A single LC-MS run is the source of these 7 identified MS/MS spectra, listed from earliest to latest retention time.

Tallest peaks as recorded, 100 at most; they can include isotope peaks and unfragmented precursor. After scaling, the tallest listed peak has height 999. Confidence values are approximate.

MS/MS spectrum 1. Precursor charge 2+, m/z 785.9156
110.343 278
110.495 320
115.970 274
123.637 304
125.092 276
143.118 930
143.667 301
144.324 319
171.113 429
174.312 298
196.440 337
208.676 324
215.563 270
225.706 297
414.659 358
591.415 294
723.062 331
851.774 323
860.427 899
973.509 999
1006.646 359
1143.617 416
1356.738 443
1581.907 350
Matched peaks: y7 (860.427); y8 +I (973.509); y10 +GL (1143.617); b2 +AV (171.113); a2 (143.118)
Best candidate: AVEQGLIDQGHLYK, probability 0.90
Modifications: none
Molecular formula: C70H111N19O22
Theoretical neutral mass: 1569.8151 Da
Precursor error: +1.0 ppm
Protein: Envoplakin-like (LOC115575925, A0A671TZM8)
Residues whose order the peaks leave open: A1-V2, E3-Q4, G5-L6, D8-K14

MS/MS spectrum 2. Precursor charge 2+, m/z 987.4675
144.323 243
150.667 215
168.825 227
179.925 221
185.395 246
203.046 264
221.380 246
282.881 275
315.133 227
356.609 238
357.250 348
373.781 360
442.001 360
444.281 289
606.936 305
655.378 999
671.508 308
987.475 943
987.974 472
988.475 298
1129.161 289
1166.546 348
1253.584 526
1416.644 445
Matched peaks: y3 +PLK (357.250); y4 +S (444.281); y6 +PN (655.378); y10 (1166.546); y11 +S (1253.584); y12 +Y (1416.644)
Best candidate: SKGDGLYSC(cam)SYTPNSPLK, probability 0.90
Modifications: carbamidomethylation on C9
Molecular formula: C85H132N22O30S
Theoretical neutral mass: 1972.9200 Da
Precursor error: +0.2 ppm
Protein: Filamin B (FLNB, A0A671XMJ7)
Residues whose order the peaks leave open: S1-L6, C9-T12, P13-N14, P16-K18

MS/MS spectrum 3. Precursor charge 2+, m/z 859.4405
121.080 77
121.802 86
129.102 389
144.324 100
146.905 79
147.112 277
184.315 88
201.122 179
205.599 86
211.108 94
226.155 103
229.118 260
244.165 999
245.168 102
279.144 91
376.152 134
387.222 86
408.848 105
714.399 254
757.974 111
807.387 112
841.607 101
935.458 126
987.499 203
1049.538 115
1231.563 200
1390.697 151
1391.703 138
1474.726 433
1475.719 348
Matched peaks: y1 +K (147.112); y2 +P (244.165); y6 (807.387); y7 +Q (935.458); y11 (1390.697); b2 +EV (229.118); b12 (1474.726); y1-H2O (129.102); y2-H2O (226.155); b2-H2O (211.108); a2 (201.122); y2 iso1 (245.168); y11 iso1 (1391.703); b12 iso1 (1475.719)
Best candidate: EVVNEVLQYREDPK, probability 0.90
Modifications: none
Molecular formula: C75H120N20O26
Theoretical neutral mass: 1716.8683 Da
Precursor error: -1.1 ppm
Protein: Periplakin (PPL, A0A671V0I1)
Residues whose order the peaks leave open: E1-V2, N4-L7, Y9-D12
Likely also present: VEM(ox)IDEGSEPEEVIK (2+), giving b3 (376.152); y6 (714.399); y9 (987.499); y11 (1231.563)

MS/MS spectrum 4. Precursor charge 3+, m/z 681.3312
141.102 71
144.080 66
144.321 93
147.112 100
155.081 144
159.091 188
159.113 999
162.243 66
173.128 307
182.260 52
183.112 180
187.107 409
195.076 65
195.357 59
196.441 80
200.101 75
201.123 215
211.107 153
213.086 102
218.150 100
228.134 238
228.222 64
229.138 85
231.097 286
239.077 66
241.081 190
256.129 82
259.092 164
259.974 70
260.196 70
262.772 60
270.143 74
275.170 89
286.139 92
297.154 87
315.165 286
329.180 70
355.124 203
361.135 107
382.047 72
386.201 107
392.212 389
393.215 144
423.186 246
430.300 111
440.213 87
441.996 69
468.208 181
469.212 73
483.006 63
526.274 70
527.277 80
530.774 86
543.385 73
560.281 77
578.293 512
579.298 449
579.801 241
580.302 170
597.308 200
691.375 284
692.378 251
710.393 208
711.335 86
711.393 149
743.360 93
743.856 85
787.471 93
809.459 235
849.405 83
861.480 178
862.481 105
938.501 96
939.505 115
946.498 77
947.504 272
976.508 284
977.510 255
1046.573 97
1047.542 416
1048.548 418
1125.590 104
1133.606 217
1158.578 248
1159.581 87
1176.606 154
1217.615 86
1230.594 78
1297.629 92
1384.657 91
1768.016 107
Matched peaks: y1 +K (147.112); y2 +A (218.150); y3 +G (275.170); y5 +NH (526.274); y6 +A (597.308); y7 +L (710.393); y8 +V (809.459); y9 +E (938.501); b2 +EE (259.092); y2-NH3 (201.123); b2-H2O (241.081); a2 (231.097); imm W (159.091); y7 iso1 (711.393)
Best candidate: EEVTVTSGDWEVLANHGAK, probability 0.99
Modifications: none
Molecular formula: C88H136N24O32
Theoretical neutral mass: 2040.9752 Da
Precursor error: -1.7 ppm
Protein: dipeptidyl-peptidase IV (DPP9, A0A671VDL2)
Residues whose order the peaks leave open: V3-W10, N15-H16
Likely also present: LNSVC(cam)NEIGLLK (2+), giving b2 (228.134); y2 (260.196); b3 (315.165); y4 (430.300); y5 (543.385); y8 (946.498)

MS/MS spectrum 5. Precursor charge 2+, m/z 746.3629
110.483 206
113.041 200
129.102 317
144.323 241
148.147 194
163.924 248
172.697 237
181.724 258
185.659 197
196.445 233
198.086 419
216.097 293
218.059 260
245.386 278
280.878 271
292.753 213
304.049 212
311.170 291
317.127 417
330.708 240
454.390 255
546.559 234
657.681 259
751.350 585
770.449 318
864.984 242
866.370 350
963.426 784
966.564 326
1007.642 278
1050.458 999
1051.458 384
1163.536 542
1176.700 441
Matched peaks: y5 (751.350); y6 +D (866.370); y7 +P (963.426); y8 +S (1050.458); y9 +I (1163.536); b2 +QS (216.097); b2-H2O (198.086); b3-H2O (311.170); y8 iso1 (1051.458)
Best candidate: QSIISPDWNFER, probability 0.99
Modifications: none
Molecular formula: C67H98N18O21
Theoretical neutral mass: 1490.7154 Da
Precursor error: -2.8 ppm
Protein: Vesicle-fusing ATPase (NSF, A0A671XK59)
Residues whose order the peaks leave open: Q1-S2, W8-R12

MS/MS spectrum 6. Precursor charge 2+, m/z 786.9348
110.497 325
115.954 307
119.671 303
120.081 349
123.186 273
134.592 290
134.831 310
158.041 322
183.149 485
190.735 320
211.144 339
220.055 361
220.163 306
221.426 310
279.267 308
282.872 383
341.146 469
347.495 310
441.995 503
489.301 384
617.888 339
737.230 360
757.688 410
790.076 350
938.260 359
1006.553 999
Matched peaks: y4 (489.301); y8 (1006.553); b2 +LP (211.144); a2 (183.149); internal PEN (341.146); imm F (120.081)
Best candidate: LPENLFQELTQLK, probability 0.90
Modifications: none
Molecular formula: C72H117N17O22
Theoretical neutral mass: 1571.8559 Da
Precursor error: -0.5 ppm
Protein: LRRCT domain-containing protein (A0A671WBN0)
Residues whose order the peaks leave open: L1-P2, E3-L5, F6-L9, T10-K13

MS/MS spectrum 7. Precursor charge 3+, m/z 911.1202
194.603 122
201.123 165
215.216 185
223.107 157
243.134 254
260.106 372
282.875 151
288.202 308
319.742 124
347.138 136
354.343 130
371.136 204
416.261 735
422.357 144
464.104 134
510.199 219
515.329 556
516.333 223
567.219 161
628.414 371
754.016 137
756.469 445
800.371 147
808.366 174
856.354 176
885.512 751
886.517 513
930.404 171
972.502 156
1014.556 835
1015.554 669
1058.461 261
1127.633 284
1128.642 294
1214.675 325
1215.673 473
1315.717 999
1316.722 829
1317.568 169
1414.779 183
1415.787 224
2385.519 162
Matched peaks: y2 +LR (288.202); y3 +Q (416.261); y4 +V (515.329); y5 +L (628.414); y6 +Q (756.469); y7 +E (885.512); y8 +E (1014.556); y9 +L (1127.633); y10 +S (1214.675); y11 +T (1315.717); y12 +V (1414.779); b4 (510.199); b8 (930.404); b9 +Q (1058.461); b11 +MQ (1317.568); a2 (223.107); internal LS (201.123); internal LE (243.134); internal MQ (260.106); internal SMQ (347.138); y4 iso1 (516.333); y7 iso1 (886.517); y8 iso1 (1015.554); y9 iso1 (1128.642); y10 iso1 (1215.673); y11 iso1 (1316.722); y12 iso1 (1415.787)
Best candidate: YSMQLSGYQMQVTSLEEQLVQLR, probability 0.99
Modifications: none
Molecular formula: C118H191N31O39S2
Theoretical neutral mass: 2730.3357 Da
Precursor error: +1.1 ppm
Protein: Keratin, type I cytoskeletal 13-like (LOC115575999, A0A671WCZ8)
Residues whose order the peaks leave open: Y1-Q4, L5-Y8, M10-Q11, L22-R23

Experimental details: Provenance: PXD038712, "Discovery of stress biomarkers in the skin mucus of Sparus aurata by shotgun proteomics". Species: Sparus aurata. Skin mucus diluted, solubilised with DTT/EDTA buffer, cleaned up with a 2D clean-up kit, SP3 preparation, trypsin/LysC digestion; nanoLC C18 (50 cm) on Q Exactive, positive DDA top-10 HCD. Recorded for this sample: material: skin mucus; treatment: hypoxia. The proteins were cleaved with trypsin. Data were collected on Q Exactive.